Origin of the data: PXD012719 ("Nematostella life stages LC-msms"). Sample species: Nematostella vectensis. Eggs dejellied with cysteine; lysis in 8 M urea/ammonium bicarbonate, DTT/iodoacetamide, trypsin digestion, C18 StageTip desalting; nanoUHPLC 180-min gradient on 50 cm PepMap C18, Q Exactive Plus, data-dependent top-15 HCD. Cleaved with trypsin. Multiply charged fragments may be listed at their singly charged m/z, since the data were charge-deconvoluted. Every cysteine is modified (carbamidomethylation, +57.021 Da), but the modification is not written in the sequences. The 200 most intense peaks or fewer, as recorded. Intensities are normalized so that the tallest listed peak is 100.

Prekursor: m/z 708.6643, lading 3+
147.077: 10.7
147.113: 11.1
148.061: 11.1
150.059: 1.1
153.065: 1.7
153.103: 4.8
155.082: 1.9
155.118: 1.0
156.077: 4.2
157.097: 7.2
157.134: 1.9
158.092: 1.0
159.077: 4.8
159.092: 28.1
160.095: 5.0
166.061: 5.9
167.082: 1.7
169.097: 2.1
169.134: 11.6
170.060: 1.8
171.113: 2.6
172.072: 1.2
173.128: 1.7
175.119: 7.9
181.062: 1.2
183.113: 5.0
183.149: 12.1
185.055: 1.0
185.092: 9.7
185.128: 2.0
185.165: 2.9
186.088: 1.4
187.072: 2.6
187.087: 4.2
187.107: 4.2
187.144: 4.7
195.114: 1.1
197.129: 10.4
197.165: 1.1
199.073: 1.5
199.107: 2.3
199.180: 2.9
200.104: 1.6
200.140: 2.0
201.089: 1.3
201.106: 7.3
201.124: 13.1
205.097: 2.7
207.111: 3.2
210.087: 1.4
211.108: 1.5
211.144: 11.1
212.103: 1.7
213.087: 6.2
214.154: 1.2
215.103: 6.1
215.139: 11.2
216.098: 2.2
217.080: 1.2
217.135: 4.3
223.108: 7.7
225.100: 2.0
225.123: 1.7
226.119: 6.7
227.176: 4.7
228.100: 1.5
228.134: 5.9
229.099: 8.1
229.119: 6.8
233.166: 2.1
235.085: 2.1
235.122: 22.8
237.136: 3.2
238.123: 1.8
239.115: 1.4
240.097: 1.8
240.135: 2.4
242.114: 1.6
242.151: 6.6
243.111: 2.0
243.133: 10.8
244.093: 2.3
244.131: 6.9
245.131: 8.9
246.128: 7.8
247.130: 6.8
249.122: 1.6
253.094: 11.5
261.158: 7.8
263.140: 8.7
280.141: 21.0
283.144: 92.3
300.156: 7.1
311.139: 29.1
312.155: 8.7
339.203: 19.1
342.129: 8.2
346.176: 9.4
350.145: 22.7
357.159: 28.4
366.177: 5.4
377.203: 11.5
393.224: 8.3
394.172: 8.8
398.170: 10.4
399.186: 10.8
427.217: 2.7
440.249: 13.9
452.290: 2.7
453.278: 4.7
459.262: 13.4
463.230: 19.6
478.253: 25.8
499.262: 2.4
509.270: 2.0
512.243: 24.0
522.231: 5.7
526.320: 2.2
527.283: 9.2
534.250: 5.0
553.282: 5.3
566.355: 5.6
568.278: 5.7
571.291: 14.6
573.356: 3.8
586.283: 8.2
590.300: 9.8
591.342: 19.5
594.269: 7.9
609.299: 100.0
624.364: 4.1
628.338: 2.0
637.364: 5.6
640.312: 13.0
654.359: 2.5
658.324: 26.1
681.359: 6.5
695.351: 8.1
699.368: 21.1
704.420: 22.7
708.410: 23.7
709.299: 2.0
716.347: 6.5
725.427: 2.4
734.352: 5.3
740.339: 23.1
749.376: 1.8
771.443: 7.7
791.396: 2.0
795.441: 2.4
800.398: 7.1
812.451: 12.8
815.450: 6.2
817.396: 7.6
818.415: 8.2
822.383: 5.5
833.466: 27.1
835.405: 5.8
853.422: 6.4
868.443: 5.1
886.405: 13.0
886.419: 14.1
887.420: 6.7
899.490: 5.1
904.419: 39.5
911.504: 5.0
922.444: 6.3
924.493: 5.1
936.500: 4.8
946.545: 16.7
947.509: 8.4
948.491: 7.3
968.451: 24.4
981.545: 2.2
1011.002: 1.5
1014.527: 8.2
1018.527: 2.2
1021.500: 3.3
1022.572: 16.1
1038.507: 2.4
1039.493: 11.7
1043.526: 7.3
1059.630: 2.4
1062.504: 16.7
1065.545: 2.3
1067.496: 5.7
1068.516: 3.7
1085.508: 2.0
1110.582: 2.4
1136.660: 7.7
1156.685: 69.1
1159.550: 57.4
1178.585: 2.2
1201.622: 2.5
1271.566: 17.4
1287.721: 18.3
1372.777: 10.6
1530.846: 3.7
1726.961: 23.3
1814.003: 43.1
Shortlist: {"TPFLMSGTSYADLMPHDLQ": "99%"}
Chemical formula: C94H142N22O30S2
Precursor error: +0.3 ppm
Bonds covered: 14 of 18
Precursor neutral mass: 2122.971 Da
Specificity: one end was not made by the enzyme
Peak labels: 147.077 -> y1, 171.113 -> a2, 199.107 -> b2, 242.151 -> y2-H2O, 243.133 -> y2-NH3, 300.156 -> ADL internal, 346.176 -> b3, 350.145 -> PHD internal, 366.177 -> HDL internal, 427.217 -> y7(2+), 459.262 -> b4, 463.230 -> PHDL internal, 512.243 -> y4, 590.300 -> b5, 609.299 -> y5, 716.347 -> b7-H2O, 734.352 -> b7, 740.339 -> y6, 817.396 -> b8-H2O, 835.405 -> b8, 853.422 -> y7, 904.419 -> b9-H2O, 922.444 -> b9, 968.451 -> y8, 1039.493 -> y9, 1067.496 -> b10-H2O, 1085.508 -> b10, 1271.566 -> b12